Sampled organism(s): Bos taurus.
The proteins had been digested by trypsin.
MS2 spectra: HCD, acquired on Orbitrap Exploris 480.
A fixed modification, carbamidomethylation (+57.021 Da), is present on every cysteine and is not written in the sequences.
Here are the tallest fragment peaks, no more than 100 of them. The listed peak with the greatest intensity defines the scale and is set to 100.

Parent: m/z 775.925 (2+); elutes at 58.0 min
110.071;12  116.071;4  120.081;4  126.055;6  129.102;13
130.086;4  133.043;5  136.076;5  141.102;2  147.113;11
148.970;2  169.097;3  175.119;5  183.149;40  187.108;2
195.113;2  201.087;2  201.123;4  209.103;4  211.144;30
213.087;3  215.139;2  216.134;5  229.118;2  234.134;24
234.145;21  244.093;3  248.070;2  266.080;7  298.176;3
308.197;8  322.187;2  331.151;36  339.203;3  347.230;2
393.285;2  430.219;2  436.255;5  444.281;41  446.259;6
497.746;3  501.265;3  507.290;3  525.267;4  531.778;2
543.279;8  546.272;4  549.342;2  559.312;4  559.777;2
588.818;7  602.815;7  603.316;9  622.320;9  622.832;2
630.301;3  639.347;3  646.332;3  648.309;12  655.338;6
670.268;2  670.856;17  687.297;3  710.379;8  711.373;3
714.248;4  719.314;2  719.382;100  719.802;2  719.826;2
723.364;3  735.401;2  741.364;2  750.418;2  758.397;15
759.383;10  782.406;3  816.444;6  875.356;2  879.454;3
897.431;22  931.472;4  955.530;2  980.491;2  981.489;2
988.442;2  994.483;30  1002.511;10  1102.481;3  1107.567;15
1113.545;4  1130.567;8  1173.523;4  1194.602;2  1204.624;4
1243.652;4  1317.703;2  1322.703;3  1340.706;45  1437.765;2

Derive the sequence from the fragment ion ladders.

The precursor is at m/z 775.925, its charge is 2+, and its neutral mass is 1549.835 Da.

y ions, from the C-terminus, starting at water plus a proton (19.018):
y1 147.113: +128.095 = K
y2 234.145: +87.032 = S
y3 347.230: +113.085 = L/I
y4 444.281: +97.051 = P
y5 559.312: +115.031 = D
y7 816.444: +257.132 = a gap (could be A + W, or E + K, or R + T, in either order)
y8 931.472: +115.028 = D
y9 1002.511: +71.039 = A
y10 1130.567: +128.056 = Q
y11 1243.652: +113.085 = L/I
y12 1340.706: +97.054 = P
y13 1437.765: +97.059 = P
Difference between MH+ and the last y ion: 113.08 = L/I

b ions, from the N-terminus, starting at a proton (1.007):
b2 211.144: +210.137 = a gap (could be L/I + P, in either order)
b3 308.197: +97.053 = P
b5 549.342: +241.145 = a gap (could be L/I + Q, in either order)
b7 735.401: +186.059 = a gap (could be A + D, or E + G, in either order)
b ion 1107.567: +372.166 = a gap consistent with W + W
b ion 1204.624: +97.057 = P
b ion 1317.703: +113.079 = L/I
Gap from the last b ion to MH+ - H2O: 215.13 = a gap (could be K + S, in either order)

Result: LPPLQAD{257.132}DPLSK, incomplete where a mass is shown. Each L may be isoleucine.

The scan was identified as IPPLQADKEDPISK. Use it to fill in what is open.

257.132 Da is KE, whose residues add up to 257.138.
Total: 1549.835 Da calculated, 1549.835 Da from the precursor.

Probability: 99%
Identified fragments: 129.10 = y1-H2O | 130.09 = y1-NH3 | 147.11 = y1 | 183.15 = a2 | 195.11 = PP internal | 201.12 = IS internal | 211.14 = b2 | 213.09 = DP internal | 216.13 = y2-H2O | 234.15 = y2 | 298.18 = PIS internal | 308.20 = b3 | 339.20 = PLQ internal | 347.23 = y3 | 436.26 = PPLQ internal | 444.28 = y4 | 507.29 = PPLQA internal | 525.27 = PLQAD internal | 549.34 = b5 | 559.31 = y5 | 602.82 = b11(2+) | 603.32 = b11(2+) isotope | 622.32 = PPLQAD internal | 670.86 = y12(2+) | 710.38 = y13-H2O(2+) | 719.38 = y13(2+) | 735.40 = b7 | 816.44 = y7 | 931.47 = y8 | 1002.51 = y9 | 1107.57 = b10 | 1113.55 = y10-NH3 | 1130.57 = y10 | 1204.62 = b11 | 1243.65 = y11 | 1317.70 = b12 | 1322.70 = y12-H2O | 1340.71 = y12 | 1437.77 = y13